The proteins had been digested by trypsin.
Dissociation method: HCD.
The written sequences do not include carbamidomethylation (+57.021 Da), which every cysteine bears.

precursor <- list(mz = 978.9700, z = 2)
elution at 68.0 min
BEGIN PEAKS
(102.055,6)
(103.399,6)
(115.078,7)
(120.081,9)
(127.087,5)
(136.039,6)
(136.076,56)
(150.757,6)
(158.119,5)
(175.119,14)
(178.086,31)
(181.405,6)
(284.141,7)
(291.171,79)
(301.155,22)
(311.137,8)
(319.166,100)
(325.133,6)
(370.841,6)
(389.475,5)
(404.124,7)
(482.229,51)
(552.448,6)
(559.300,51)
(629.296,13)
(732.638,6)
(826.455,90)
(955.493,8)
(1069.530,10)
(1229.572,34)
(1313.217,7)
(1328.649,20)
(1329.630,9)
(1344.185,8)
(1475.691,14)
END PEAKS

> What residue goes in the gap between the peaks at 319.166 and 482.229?
The residue matching the gap of 163.063 is tyrosine (Y), residue mass 163.063.

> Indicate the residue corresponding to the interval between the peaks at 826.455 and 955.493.
Delta = 129.038; match: glutamate (E) (residue mass 129.043).

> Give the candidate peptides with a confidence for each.
[Acetyl]-YLYFVCNEPGLPWTR
Certainty: almost certain, 99%

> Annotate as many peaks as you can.
b2 at 319.166, y7 at 826.455, a2 at 291.171, immonium Y at 136.076, y4 at 559.300, b3 at 482.229, y10 at 1229.572, a1 at 178.086, b2-H2O at 301.155, y11 at 1328.649, y1 at 175.119, y12 at 1475.691, b4 at 629.296, y9 at 1069.530, immonium F at 120.081, y8 at 955.493, internal YF at 311.137, internal CNE at 404.124, internal PW at 284.141, immonium E at 102.055

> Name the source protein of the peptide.
Radial spoke head protein 6 homolog A (RSPH6A, Q9H0K4), residues 426 to 440.